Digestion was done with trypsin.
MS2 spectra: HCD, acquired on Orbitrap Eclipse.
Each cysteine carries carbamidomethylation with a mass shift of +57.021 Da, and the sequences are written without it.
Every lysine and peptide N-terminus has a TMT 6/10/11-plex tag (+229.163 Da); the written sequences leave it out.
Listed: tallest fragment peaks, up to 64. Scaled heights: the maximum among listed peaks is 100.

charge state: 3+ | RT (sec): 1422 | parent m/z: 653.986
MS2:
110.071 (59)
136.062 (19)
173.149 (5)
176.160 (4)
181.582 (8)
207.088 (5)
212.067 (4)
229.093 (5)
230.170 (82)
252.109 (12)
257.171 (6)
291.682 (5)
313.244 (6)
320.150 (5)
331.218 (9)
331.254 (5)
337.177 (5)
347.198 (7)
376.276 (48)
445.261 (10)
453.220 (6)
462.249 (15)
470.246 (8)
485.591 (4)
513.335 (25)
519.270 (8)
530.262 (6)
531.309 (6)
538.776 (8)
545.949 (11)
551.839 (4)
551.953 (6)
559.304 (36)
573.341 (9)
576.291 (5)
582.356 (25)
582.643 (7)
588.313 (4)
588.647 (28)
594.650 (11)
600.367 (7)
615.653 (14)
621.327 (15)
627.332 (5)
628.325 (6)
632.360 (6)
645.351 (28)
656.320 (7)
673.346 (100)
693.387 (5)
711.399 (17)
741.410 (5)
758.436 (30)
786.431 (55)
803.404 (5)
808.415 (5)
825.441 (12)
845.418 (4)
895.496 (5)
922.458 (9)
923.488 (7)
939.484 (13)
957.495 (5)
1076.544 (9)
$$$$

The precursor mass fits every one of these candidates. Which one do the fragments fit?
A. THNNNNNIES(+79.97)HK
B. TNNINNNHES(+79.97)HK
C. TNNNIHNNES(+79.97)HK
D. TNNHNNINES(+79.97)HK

Candidate C, TNNNIHNNES(+79.97)HK. Count of matched b and y ions: 6 for A, 8 for B, 12 for C and 8 for D.

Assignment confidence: very high, 99%
Ions assigned:
imm(H)	110.07
int NN	229.09
intact tag	230.17
int HN	252.11
y2²⁺	257.17
y3-H3PO4²⁺	291.68
b1	331.22
y1	376.28
b2	445.26
b6²⁺	462.25
y6-H3PO4²⁺	470.25
y2	513.34
b7²⁺	519.27
a3	531.31
y7-H3PO4²⁺	538.78
b3	559.30
b8²⁺	576.29
y3-H3PO4	582.36
precursor-H3PO4³⁺	621.33
a4	645.35
b4-NH3	656.32
b4	673.35
y4-H3PO4	711.40
a5	758.44
b5	786.43
y5-H3PO4	825.44
a6	895.50
b6	923.49
y6-H3PO4	939.48
y7-H3PO4	1076.54